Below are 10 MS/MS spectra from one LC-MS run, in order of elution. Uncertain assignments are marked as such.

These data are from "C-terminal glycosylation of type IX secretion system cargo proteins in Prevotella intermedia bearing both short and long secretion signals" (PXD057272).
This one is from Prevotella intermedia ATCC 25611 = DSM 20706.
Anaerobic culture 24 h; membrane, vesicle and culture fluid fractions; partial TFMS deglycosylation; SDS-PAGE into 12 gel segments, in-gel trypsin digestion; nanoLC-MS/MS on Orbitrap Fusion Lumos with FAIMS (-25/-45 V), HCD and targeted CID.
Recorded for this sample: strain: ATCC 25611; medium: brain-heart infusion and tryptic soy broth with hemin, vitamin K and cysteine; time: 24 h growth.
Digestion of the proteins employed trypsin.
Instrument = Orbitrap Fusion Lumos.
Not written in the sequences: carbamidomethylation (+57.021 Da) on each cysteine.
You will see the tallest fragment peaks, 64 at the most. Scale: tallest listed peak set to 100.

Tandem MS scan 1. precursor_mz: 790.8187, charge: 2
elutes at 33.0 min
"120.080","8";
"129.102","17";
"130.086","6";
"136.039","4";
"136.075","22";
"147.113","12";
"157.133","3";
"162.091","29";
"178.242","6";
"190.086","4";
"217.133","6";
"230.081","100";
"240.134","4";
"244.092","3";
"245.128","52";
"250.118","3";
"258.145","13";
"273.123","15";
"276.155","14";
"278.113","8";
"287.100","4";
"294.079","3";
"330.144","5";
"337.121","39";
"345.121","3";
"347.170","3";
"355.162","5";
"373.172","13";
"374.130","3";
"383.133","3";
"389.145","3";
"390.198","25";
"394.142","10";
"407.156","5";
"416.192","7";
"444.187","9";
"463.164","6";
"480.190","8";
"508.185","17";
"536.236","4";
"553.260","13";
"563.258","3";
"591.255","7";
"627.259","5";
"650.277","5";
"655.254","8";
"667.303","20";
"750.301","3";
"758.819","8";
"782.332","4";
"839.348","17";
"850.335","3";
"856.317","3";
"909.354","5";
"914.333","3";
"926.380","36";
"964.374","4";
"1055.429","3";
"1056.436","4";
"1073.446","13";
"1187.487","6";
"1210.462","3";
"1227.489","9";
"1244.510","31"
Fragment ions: 120.080: immonium F, 129.102: y1-H2O, 130.086: y1-NH3, 136.075: immonium Y, 147.113: y1, 162.091: a1, 190.086: b1, 244.092: internal-NE, 250.118: internal-NY-CO, 258.145: y2-H2O, 273.123: b2-CH4SO, 276.155: y2, 278.113: internal-NY, 287.100: internal-GDN, 330.144: b3-CH4SO, 337.121: b2, 373.172: y3-NH3, 374.130: internal-SGDN, 389.145: internal-YNE-H2O, 390.198: y3, 394.142: b3, 407.156: internal-YNE, 444.187: b4-CH4SO, 480.190: a4, 508.185: b4, 536.236: y4-NH3, 553.260: y4, 591.255: b5-CH4SO, 627.259: a5, 650.277: y5-NH3, 655.254: b5, 667.303: y5, 758.819: p-CH4SO²⁺, 782.332: y6, 839.348: y7, 850.335: b8-CH4SO, 909.354: y8-NH3, 914.333: b8, 926.380: y8, 964.374: b9-CH4SO, 1073.446: y9, 1187.487: y10, 1227.489: y11-NH3, 1244.510: y11
Ranking:
- (+26)-YM(ox)GNFSGDNYNEK: 90%

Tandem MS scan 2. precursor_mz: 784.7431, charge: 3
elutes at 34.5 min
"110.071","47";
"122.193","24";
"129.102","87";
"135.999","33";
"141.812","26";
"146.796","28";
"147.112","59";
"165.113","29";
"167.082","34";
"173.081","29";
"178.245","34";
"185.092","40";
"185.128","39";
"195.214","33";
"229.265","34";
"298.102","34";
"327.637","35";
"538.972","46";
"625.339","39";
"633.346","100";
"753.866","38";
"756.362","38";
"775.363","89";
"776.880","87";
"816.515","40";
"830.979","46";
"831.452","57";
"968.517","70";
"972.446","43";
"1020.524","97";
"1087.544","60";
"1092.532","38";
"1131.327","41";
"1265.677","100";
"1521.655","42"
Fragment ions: 110.071: immonium H, 129.102: y1-H2O, 147.112: y1, 185.128: b2, 633.346: y12²⁺, 831.452: y8, 968.517: y9, 1020.524: y19²⁺, 1087.544: b10, 1265.677: y12
Ranking:
- IAQPTDAKFDPSIHSVALNGE(me)K: 35%

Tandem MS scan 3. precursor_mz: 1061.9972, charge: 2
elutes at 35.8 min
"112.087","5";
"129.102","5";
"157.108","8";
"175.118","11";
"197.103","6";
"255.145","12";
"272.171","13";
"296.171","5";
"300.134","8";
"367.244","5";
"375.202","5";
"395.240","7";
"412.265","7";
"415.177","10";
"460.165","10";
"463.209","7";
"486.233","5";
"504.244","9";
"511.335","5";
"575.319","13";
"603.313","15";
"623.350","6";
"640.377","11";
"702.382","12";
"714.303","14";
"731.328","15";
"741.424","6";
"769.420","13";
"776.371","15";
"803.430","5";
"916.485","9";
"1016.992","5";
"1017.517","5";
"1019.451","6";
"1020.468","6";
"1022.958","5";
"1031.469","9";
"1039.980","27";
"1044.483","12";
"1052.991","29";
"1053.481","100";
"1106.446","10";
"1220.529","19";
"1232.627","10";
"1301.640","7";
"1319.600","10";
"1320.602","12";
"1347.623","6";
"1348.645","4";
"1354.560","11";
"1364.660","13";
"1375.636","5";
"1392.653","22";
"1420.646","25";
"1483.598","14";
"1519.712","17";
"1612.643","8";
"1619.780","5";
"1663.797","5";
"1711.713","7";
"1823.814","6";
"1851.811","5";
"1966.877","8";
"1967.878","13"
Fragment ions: 112.087: immonium R-NH3, 157.108: y1-H2O, 175.118: y1, 197.103: b2-NH3, 255.145: y2-NH3, 272.171: y2, 296.171: b3-NH3, 300.134: internal-PW(ox), 395.240: b4-NH3, 412.265: b4, 415.177: y3-NH3, 460.165: internal-CPW(ox), 511.335: b5, 623.350: b6-NH3, 640.377: b6, 714.303: y5-NH3, 731.328: y5, 741.424: a7, 769.420: b7, 916.485: b8, 1052.991: p-H2O²⁺, 1053.481: p-NH3²⁺, 1106.446: y9, 1232.627: b12, 1354.560: y11, 1364.660: a13, 1375.636: b13-NH3, 1392.653: b13, 1483.598: y12, 1612.643: y13, 1711.713: y14, 1823.814: a16, 1851.811: b16, 1966.877: y17, 1967.878: y17 M+1
Ranking:
- RGVVVEEFTGTGCPW(ox)CPR: 65%
- RGVVVEEFTGTGCP(ox)WCPR: 5%
These differ only in where the modification sits.

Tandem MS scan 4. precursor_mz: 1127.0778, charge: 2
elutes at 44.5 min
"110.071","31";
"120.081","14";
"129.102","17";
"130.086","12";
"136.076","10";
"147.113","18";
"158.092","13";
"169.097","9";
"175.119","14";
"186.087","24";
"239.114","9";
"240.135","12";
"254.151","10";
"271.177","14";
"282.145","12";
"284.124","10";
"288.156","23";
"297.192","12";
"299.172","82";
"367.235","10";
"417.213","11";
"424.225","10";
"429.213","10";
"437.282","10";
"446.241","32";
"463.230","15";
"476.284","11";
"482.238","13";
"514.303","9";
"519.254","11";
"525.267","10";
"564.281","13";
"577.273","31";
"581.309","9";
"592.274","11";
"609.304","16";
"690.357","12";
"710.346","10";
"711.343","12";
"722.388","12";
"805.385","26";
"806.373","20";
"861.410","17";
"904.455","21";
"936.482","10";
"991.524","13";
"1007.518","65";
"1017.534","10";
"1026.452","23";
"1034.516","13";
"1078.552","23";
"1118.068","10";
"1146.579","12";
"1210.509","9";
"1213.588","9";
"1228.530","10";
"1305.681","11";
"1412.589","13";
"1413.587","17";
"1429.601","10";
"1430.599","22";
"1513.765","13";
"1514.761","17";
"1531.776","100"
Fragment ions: none
Ranking: no confident match

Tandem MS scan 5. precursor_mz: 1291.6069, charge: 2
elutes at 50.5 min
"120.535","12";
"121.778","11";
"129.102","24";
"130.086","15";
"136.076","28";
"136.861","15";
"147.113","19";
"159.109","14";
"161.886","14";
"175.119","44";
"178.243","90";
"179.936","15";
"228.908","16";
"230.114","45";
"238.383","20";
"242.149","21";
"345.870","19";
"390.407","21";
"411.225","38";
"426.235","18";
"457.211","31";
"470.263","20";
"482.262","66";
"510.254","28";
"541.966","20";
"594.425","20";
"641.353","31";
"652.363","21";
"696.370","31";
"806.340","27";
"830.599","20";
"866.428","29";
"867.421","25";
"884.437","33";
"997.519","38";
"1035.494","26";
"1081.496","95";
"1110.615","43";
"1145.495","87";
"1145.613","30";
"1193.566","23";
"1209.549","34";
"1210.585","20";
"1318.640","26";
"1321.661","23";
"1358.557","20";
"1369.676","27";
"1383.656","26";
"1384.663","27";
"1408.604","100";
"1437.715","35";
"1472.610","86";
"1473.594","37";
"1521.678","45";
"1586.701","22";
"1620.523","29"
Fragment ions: none
Ranking: no peptide assigned

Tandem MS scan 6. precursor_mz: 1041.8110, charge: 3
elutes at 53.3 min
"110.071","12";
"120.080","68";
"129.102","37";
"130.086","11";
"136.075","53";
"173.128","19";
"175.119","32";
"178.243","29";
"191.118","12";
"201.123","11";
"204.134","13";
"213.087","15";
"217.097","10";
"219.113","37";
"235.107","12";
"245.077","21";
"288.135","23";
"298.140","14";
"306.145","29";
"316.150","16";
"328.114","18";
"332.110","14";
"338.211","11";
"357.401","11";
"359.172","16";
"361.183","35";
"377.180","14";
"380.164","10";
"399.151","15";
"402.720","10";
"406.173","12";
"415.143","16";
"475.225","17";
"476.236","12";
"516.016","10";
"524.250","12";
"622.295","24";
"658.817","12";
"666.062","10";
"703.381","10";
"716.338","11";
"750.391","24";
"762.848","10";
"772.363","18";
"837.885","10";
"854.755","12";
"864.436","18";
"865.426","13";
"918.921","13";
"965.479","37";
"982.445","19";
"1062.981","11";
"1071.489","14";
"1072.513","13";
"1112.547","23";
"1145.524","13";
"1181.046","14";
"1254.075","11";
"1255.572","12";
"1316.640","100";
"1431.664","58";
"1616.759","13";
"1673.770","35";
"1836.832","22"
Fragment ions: 120.080: immonium F, 136.075: immonium Y, 173.128: a2, 175.119: y1, 191.118: internal-AF-CO, 201.123: b2, 217.097: internal-FS-H2O, 219.113: internal-AF, 235.107: internal-FS, 245.077: internal-DE, 288.135: internal-AFS-H2O, 298.140: b3-H2O, 306.145: internal-AFS, 316.150: b3, 332.110: internal-SDE, 361.183: y3, 377.180: internal-AFSA, 406.173: internal-YGGQ, 475.225: y4, 622.295: y5, 658.817: y11²⁺, 716.338: y12²⁺, 750.391: y6, 864.436: y7, 918.921: y16²⁺, 965.479: y8, 982.445: b9, 1062.981: y19-NH3²⁺, 1071.489: y19²⁺, 1112.547: y9, 1254.075: y22²⁺, 1316.640: y11, 1431.664: y12, 1616.759: y14, 1673.770: y15, 1836.832: y16
Ranking:
- LSDETAFAFSAFYGGQN(deam)GFFTNKFNGER: 99%

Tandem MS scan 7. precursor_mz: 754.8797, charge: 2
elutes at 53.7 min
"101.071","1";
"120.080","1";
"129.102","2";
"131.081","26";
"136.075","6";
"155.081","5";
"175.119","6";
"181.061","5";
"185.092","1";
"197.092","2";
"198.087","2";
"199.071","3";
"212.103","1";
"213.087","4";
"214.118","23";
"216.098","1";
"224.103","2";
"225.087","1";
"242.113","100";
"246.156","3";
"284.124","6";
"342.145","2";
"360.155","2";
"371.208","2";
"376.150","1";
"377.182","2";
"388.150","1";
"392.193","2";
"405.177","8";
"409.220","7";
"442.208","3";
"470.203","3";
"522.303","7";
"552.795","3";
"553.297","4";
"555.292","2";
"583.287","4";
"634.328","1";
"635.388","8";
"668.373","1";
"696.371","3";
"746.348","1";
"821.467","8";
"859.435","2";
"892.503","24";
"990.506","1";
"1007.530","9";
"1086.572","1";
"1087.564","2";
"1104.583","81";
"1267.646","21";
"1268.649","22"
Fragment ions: 101.071: immonium Q, 136.075: immonium Y, 175.119: y1, 185.092: internal-PD-CO, 213.087: internal-PD, 214.118: a2, 224.103: b2-H2O, 225.087: b2-NH3, 242.113: b2, 246.156: y2, 284.124: internal-PDA, 371.208: internal-AWL, 376.150: internal-YPD, 377.182: a3, 388.150: b3-NH3, 392.193: y3-NH3, 405.177: b3, 409.220: y3, 470.203: internal-PDAW, 522.303: y4, 552.795: y9²⁺, 553.297: y9²⁺ M+1, 583.287: internal-PDAWL, 634.328: y10²⁺, 635.388: y5, 696.371: internal-PDAWLL, 821.467: y6, 892.503: y7, 990.506: y8-NH3, 1007.530: y8, 1086.572: y9-H2O, 1087.564: y9-NH3, 1104.583: y9, 1267.646: y10, 1268.649: y10 M+1
Ranking:
- (+26)-SQYPDAWLLYAR: 70%

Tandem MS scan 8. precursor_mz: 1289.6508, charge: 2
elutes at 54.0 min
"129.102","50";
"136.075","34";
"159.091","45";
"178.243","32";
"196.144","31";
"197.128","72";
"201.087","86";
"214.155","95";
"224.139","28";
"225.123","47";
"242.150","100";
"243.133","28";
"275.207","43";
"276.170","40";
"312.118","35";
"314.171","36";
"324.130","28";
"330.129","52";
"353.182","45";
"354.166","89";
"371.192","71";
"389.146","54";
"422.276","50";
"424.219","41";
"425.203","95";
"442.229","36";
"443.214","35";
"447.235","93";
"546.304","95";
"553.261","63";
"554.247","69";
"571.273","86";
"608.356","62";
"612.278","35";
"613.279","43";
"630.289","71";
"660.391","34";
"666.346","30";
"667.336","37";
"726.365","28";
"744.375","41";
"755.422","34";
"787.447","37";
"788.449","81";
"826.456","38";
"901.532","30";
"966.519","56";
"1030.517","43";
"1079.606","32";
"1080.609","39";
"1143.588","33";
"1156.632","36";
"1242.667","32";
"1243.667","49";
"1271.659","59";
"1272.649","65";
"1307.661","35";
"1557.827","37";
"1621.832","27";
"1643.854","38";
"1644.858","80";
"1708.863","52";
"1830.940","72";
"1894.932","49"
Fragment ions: 129.102: y1-H2O, 136.075: immonium Y, 159.091: immonium W, 201.087: internal-EA, 214.155: a2, 224.139: b2-H2O, 225.123: b2-NH3, 242.150: b2, 243.133: internal-IE, 275.207: y2, 276.170: internal-FK, 312.118: internal-EAE-H2O, 314.171: internal-IEA, 330.129: internal-EAE, 353.182: b3-H2O, 354.166: b3-NH3, 371.192: b3, 422.276: y3, 424.219: b4-H2O, 425.203: b4-NH3, 442.229: b4, 443.214: internal-IEAE, 553.261: b5-H2O, 554.247: b5-NH3, 571.273: b5, 608.356: y4, 666.346: b6-H2O, 755.422: y5, 826.456: y6, 966.519: y8-CH4SO, 1030.517: y8, 1079.606: y9-CH4SO, 1080.609: y9-CH4SO M+1, 1242.667: y10-CH4SO, 1894.932: y15
Ranking:
- QIEAELWSSN(deam)LYLGM(ox)AFWFKK: 65%
- QIEAELWSSNLYLGM(ox)AFWFKK picked at isotope +1: 10%
- QIEAEIWSSNLYLGM(ox)AFWFKK picked at isotope +1: 10%

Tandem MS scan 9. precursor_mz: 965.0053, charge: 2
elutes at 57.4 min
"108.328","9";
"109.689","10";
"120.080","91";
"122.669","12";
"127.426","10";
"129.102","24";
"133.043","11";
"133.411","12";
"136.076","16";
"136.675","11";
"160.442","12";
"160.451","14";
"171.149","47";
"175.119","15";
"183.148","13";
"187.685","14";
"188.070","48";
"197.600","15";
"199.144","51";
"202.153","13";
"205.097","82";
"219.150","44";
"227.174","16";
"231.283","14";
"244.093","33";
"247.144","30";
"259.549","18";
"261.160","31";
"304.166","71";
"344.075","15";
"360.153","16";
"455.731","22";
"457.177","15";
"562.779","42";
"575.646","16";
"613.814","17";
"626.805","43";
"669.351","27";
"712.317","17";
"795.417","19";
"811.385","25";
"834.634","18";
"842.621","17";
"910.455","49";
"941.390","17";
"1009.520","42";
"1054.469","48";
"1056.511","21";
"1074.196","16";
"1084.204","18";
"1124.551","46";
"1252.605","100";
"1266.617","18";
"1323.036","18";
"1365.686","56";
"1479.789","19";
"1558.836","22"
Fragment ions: 120.080: immonium F, 171.149: a2, 199.144: b2, 205.097: y1, 219.150: internal-FV-CO, 227.174: internal-IL, 244.093: internal-DQ, 247.144: internal-FV, 261.160: internal-LF, 304.166: y2, 455.731: b8²⁺, 562.779: b10²⁺, 626.805: b11²⁺, 795.417: b7, 910.455: b8, 1009.520: b9, 1124.551: b10, 1252.605: b11, 1365.686: b12
Ranking:
- VVIKD(-h2o)EEDVDQILFVW: 35%
- VVIKDE(-h2o)EDVDQILFVW: 25%
- VVIKDEE(-h2o)DVDQILFVW: 25%
- VVIKDEED(-h2o)VDQILFVW: 5%
These differ only in where the modification sits.

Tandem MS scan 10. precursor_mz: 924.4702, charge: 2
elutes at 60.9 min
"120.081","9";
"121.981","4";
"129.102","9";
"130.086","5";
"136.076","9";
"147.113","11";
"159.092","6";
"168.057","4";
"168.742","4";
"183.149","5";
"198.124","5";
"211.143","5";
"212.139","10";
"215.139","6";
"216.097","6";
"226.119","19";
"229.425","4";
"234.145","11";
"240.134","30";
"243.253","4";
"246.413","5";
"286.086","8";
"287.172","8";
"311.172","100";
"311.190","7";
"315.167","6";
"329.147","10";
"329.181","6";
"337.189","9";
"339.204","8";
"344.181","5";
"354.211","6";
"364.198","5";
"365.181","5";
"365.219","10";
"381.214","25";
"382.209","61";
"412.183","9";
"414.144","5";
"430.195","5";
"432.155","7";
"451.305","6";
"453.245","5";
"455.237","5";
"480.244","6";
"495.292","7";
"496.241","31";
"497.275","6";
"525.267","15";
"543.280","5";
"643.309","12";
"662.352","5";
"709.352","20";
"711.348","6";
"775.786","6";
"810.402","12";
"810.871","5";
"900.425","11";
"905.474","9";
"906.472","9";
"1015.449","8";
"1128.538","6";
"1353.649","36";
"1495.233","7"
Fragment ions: 120.081: immonium F, 129.102: y1-H2O, 130.086: y1-NH3, 136.076: immonium Y, 147.113: y1, 159.092: immonium W, 183.149: internal-LP-CO, 198.124: internal-PQ-CO, 211.143: internal-LP, 212.139: a2, 226.119: internal-PQ, 240.134: b2, 311.172: b3, 339.204: internal-LPQ, 354.211: a4, 364.198: b4-H2O, 365.181: b4-NH3, 365.219: y3, 382.209: b4, 480.244: y4, 495.292: b5, 525.267: internal-PQIDA, 643.309: y5, 711.348: internal-PQIDAW, 900.425: y7, 1015.449: y8, 1128.538: y9, 1353.649: y11
Ranking:
- (+26)-VNAALPQIDAWYDAFK: 85%